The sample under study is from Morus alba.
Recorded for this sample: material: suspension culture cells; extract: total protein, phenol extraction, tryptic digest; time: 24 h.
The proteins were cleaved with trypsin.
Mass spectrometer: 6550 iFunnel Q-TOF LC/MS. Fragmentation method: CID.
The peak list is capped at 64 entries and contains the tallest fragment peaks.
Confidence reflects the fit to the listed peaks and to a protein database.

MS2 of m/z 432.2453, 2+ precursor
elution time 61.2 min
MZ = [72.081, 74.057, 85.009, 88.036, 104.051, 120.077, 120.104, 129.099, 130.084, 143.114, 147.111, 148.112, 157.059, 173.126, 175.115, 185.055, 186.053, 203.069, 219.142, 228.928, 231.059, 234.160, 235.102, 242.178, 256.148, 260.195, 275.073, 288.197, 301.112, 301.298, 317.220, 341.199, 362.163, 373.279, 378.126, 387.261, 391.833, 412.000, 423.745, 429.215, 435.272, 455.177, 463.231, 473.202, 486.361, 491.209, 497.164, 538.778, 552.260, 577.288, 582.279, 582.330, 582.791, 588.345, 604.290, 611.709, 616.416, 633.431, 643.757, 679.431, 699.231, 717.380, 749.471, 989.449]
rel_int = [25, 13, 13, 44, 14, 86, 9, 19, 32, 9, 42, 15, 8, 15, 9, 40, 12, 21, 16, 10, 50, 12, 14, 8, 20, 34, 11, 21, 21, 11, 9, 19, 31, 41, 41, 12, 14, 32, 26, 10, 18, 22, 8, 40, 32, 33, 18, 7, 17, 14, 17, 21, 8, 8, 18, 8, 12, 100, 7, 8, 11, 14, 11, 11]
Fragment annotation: 120.077 immonium F | 130.084 y1-NH3 | 147.111 y1 | 203.069 a2 | 231.059 b2 | 260.195 y2 | 317.220 y5^2 | 373.279 y3 | 378.126 b3 | 473.202 b4-H2O | 486.361 y4 | 491.209 b4 | 604.290 b5 | 633.431 y5 | 717.380 b6
Leading candidate: DDFLLIK, secure
PTMs: none; Error: -4.6 ppm; Neutral mass: 862.476 Da; Residues the ladder does not order: none